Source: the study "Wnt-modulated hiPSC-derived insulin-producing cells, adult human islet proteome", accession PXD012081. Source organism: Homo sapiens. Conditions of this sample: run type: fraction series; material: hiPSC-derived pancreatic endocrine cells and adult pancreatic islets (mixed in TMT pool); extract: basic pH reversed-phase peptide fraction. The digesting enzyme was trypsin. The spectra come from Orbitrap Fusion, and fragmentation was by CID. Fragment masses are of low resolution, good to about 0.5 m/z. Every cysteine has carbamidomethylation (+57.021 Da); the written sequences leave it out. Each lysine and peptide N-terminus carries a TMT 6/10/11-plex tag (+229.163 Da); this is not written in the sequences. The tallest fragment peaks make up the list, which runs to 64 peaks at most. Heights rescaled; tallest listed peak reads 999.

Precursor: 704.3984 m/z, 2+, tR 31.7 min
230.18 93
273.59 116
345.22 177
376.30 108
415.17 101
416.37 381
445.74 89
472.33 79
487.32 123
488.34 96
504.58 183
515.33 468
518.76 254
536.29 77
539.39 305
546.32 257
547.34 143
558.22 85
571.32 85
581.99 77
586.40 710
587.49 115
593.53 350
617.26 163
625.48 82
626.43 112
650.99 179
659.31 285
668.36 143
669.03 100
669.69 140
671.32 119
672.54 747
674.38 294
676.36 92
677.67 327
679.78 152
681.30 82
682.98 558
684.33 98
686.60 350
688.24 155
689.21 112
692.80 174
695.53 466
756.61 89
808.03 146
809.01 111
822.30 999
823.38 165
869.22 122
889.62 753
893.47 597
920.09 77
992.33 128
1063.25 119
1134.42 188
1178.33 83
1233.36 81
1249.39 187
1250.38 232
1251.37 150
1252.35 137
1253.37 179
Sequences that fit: {"DAVAPGEYK": "confident, 99%"}
Mods: only the fixed ones; Mass error: +0.8 ppm; Backbone bonds with an ion: 7 of 8; Residues whose order the peaks leave open: P5-G6
Ion assignments: 376.30 y1; 539.39 y2; 668.36 y3; 822.30 y5; 893.47 y6; 345.22 b1; 416.37 b2; 515.33 b3; 586.40 b4; 487.32 a3; 695.53 p-H2O^2; 587.49 b4+i; 823.38 y5+i